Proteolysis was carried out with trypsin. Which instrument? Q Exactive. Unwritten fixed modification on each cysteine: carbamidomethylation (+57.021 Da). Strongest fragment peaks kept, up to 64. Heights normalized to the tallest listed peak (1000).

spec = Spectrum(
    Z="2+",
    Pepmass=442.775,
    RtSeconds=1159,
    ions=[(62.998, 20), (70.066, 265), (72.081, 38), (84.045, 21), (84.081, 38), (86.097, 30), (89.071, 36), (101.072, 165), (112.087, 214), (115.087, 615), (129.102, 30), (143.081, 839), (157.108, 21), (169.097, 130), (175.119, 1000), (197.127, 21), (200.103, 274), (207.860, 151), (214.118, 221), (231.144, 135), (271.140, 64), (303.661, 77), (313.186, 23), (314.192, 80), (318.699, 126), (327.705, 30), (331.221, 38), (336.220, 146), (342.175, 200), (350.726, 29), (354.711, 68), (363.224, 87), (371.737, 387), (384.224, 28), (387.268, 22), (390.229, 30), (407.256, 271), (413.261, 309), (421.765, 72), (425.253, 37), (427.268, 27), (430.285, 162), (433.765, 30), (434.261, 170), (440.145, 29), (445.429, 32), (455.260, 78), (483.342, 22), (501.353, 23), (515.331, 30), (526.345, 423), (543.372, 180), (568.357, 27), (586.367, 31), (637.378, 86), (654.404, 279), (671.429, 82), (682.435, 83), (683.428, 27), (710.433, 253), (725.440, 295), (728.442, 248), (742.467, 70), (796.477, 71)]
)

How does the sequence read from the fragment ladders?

Precursor (2+) at m/z 442.775: neutral mass 883.535 Da.

The y series is read from the C-terminus and starts from water plus a proton (19.018):
y1 175.119: +156.101 = R
y2 331.221: +156.102 = R
y3 430.285: +99.064 = V
y4 543.372: +113.087 = L/I
y5 671.429: +128.057 = Q
y6 742.467: +71.038 = A
Gap between the last y ion and the whole peptide (MH+): 142.08 = perhaps A + A

b series from the N-terminal end, starting value H+ (1.007):
b2 143.081: +142.074 = perhaps A + A
b3 214.118: +71.037 = A
b4 342.175: +128.057 = Q
b5 455.260: +113.085 = L/I
b7 710.433: +255.173 = a gap that fits R + V (order open)
Final b -> MH+ less water: 156.10 = R

Reading, N- to C-terminus: (142.074 Da)AQLVRR (unresolved stretches are given as masses). Mass does not tell L from I, so L stands for either.

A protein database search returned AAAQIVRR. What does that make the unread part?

142.074 = AA (calculated 142.074)
Its calculated mass is 883.535 Da, and the precursor gives 883.535.

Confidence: 0.99
Explained peaks: 72.081 [Imm-V]; 84.045 [Imm-Q-NH3]; 86.097 [Imm-L/I]; 101.072 [Imm-Q]; 112.087 [Imm-R-NH3]; 115.087 [a2+]; 143.081 [b2+]; 157.108 [y1-H2O+]; 175.119 [y1+]; 200.103 [int. AQ]; 214.118 [b3+]; 271.140 [int. AAQ]; 313.186 [int. AQI]; 314.192 [y2-NH3+]; 327.705 [y5-NH3++]; 331.221 [y2+]; 336.220 [y5++]; 342.175 [b4+]; 363.224 [y6-NH3++]; 371.737 [y6++]; 384.224 [int. AAQI]; 407.256 [y7++]; 413.261 [y3-NH3+]; 427.268 [a5+]; 430.285 [y3+]; 433.765 [precursor-H2O++]; 434.261 [precursor-NH3++]; 455.260 [b5+]; 526.345 [y4-NH3+]; 543.372 [y4+]; 654.404 [y5-NH3+]; 671.429 [y5+]; 682.435 [a7+]; 710.433 [b7+]; 725.440 [y6-NH3+]; 742.467 [y6+]; 796.477 [y7-NH3+]